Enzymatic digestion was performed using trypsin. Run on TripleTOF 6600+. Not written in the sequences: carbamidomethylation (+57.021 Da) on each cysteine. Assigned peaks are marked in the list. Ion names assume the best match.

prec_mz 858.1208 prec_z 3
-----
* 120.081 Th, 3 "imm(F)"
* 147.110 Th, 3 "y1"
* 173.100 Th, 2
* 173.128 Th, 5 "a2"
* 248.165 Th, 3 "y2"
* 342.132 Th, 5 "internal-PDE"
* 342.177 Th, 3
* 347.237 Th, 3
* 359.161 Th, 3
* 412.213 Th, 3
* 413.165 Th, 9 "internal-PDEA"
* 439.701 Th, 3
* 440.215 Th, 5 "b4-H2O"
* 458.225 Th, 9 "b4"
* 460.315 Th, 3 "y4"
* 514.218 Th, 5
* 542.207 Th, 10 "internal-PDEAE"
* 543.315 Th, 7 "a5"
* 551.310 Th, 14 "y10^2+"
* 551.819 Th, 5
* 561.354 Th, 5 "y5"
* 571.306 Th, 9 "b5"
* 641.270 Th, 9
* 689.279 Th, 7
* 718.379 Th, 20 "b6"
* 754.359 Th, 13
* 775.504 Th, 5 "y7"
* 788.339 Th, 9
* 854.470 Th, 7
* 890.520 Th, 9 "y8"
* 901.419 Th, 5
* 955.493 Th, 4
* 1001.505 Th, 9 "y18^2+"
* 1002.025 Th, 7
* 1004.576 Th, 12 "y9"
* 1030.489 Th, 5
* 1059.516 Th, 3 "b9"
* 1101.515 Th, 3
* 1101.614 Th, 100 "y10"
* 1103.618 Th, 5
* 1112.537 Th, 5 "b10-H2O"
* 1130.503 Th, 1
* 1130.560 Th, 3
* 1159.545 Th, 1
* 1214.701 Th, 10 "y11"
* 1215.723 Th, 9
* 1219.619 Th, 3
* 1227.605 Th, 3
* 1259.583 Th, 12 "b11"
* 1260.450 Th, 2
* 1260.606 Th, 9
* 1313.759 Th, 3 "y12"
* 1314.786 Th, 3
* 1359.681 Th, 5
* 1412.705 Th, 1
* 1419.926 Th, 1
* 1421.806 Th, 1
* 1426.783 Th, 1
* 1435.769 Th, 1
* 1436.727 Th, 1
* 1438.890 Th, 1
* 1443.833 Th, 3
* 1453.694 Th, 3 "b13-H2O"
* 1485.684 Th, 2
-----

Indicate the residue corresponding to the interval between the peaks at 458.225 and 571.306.
Observed difference: 113.081. Matching residue: leucine or isoleucine (L/I). Residue mass: 113.084.

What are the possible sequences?
SLQELFPDEAEVLPNDLTTLVTK
Posterior probability: 0.99
Other possibilities: none found